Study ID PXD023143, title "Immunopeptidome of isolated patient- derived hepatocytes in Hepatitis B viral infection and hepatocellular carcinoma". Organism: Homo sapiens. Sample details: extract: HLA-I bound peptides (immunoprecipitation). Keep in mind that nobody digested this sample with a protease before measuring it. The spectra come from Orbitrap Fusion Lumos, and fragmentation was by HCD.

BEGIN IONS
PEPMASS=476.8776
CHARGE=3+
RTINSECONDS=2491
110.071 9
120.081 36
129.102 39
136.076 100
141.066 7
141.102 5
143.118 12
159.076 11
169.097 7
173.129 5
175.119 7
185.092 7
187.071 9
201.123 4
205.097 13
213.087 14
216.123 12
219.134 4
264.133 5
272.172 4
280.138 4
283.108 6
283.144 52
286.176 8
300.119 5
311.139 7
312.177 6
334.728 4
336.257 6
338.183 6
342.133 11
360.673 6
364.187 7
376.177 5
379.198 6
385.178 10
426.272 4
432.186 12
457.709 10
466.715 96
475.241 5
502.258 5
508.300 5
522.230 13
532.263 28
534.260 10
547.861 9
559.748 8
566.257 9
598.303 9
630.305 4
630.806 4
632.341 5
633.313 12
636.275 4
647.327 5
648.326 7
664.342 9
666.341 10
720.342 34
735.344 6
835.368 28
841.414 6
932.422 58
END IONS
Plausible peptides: {"YFGEPDSTGHRY": "near certain"}
Modified residues: none
Formula: C64H85N17O21
Calculated monoisotopic mass: 1427.6106 Da
Mass error: +0.3 ppm
Matched intensity: 66%
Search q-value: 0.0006
Precursor neutral mass: 1427.611 Da
Peaks accounted for: H immonium at 110.071, F immonium at 120.081, Y immonium at 136.076, int TG-H2O at 141.066, int TG at 159.076, int PD-CO at 185.092, int GE at 187.071, int FG at 205.097, int PD at 213.087, a2 at 283.144, int PDS at 300.119, b2 at 311.139, y2 at 338.183, y6++ at 360.673, y8-H2O++ at 457.709, y8++ at 466.715, y3 at 475.241, y9-H2O++ at 522.230, y4 at 532.263, y10++ at 559.748, y5 at 633.313, y6 at 720.342, y7 at 835.368, y8 at 932.422